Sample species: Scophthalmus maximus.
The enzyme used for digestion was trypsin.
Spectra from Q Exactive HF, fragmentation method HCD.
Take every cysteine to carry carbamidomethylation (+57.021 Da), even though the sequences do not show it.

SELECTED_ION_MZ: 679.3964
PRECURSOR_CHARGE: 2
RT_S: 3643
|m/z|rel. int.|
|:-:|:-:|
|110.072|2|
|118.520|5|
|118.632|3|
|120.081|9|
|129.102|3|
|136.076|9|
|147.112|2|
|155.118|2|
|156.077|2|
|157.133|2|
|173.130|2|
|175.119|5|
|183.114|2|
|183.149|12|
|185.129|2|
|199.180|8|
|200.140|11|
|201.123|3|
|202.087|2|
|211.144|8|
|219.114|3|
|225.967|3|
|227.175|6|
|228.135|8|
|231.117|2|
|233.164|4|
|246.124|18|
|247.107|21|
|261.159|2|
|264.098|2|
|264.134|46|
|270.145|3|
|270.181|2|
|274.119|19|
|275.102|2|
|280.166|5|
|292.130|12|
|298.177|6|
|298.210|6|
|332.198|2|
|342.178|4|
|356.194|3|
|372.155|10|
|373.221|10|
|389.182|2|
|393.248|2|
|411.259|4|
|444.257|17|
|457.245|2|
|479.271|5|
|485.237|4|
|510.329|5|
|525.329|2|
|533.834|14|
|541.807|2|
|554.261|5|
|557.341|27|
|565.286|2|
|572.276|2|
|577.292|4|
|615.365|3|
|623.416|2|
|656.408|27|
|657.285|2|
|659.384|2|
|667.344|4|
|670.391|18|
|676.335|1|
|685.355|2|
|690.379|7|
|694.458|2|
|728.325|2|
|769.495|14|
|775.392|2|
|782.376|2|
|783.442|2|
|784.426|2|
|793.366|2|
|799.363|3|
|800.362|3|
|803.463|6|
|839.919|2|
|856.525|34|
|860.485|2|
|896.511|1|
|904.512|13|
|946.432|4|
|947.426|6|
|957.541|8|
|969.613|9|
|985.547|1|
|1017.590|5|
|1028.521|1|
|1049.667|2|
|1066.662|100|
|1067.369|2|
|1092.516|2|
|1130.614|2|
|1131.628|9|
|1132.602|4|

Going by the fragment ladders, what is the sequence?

The precursor appears at m/z 679.3964 with charge 2+; its neutral mass is 1356.778 Da.

y ladder as read from the C-terminus, with water plus a proton (19.018) as the base:
y1 175.119: +156.101 = R
y3 373.221: +198.102 = perhaps P + T (order unknown)
y4 444.257: +71.036 = A
y5 557.341: +113.084 = L/I
y6 656.408: +99.067 = V
y7 769.495: +113.087 = L/I
y8 856.525: +87.030 = S
y9 969.613: +113.088 = L/I
y10 1066.662: +97.049 = P
Spacing between the final y ion and MH+: 291.12 = perhaps Q + Y (order unknown)

Beginning at a proton (1.007), read the b ions from the N-terminus:
b2 292.130: +291.123 = perhaps Q + Y (order unknown)
b3 389.182: +97.052 = P

Sequence with mass gaps: <291.123>PLSLVLA<198.102>R. Each L may be isoleucine.

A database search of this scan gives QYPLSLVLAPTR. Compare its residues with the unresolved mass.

QY accounts for the 291.123 gap (calc. 291.122).
PT accounts for the 198.102 gap (calc. 198.100).
Whole peptide: calculated 1356.777 Da, measured 1356.778.

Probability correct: 99%
Assigned peaks: 136.076 is imm. Y | 157.133 is int(LA-CO) | 173.130 is int(LS-CO) | 175.119 is y1 | 183.114 is int(LS-H2O) | 183.149 is int(PL-CO) | 185.129 is int(LA) | 201.123 is int(LS) | 211.144 is int(PL) | 264.134 is a2 | 270.145 is int(APT) | 274.119 is b2-H2O | 275.102 is b2-NH3 | 280.166 is int(PLS-H2O) | 292.130 is b2 | 298.177 is int(PLS) | 356.194 is y3-NH3 | 372.155 is b3-NH3 | 373.221 is y3 | 389.182 is b3 | 411.259 is int(PLSL) | 444.257 is y4 | 485.237 is b4-NH3 | 510.329 is int(PLSLV) | 533.834 is y10++ | 557.341 is y5 | 572.276 is b5-NH3 | 615.365 is y11++ | 623.416 is int(PLSLVL) | 656.408 is y6 | 670.391 is parent-H2O++ | 685.355 is b6-NH3 | 769.495 is y7 | 783.442 is b7-H2O | 784.426 is b7-NH3 | 856.525 is y8 | 969.613 is y9 | 1066.662 is y10
Further peaks fit a co-eluting peptide: NLNLTILSEVSR, 2+, precursor 679.89. Ions: 228.135 is b2 | 342.178 is b3 | 577.292 is y5 | 690.379 is y6 | 803.463 is y7 | 904.512 is y8 | 1017.590 is y9